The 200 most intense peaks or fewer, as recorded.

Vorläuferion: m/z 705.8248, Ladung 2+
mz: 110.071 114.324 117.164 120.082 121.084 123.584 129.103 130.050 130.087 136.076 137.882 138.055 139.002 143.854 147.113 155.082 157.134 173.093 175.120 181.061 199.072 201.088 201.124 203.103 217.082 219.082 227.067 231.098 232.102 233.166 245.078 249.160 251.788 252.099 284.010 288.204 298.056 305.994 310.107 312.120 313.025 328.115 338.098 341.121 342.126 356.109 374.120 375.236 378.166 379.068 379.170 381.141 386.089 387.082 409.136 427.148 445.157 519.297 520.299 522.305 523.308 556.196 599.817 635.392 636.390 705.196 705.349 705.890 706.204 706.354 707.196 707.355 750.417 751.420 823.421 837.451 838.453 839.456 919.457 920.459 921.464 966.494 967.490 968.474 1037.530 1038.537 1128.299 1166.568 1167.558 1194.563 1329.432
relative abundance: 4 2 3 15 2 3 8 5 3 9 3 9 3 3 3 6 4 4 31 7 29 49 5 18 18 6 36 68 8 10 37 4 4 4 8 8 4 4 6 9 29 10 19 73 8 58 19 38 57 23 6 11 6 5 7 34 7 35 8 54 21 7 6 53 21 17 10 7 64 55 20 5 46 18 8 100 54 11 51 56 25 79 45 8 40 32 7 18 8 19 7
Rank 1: EDEAESDIFSIR
Match probability: 99%
Matched intensity: 51% | Bond coverage: 10 of 11 | Source protein: Complement component 1 Q subcomponent-binding protein, mitochondrial (C1QBP, Q07021) | Taxon: Homo sapiens | Observed mass: 1409.635 Da | Residues the ladder does not order: E1-D2
Assignments: 175.120 (y1), 288.204 (y2), 375.236 (y3), 522.305 (y4), 635.392 (y5), 750.417 (y6), 837.451 (y7), 966.494 (y8), 1037.530 (y9), 1166.568 (y10), 245.078 (b2), 374.120 (b3), 445.157 (b4), 227.067 (b2-H2O), 356.109 (b3-H2O), 427.148 (b4-H2O), 556.196 (b5-H2O), 217.082 (a2), 173.093 (int. EA-CO), 201.088 (int. EA), 201.124 (int. SI), 120.082 (Imm-F), 121.084 (Imm-F isotope), 523.308 (y4 isotope), 636.390 (y5 isotope), 751.420 (y6 isotope), 838.453 (y7 isotope), 839.456 (y7 2nd isotope), 967.490 (y8 isotope), 1038.537 (y9 isotope)

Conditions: Source species: Homo sapiens. Ions fragmented via HCD.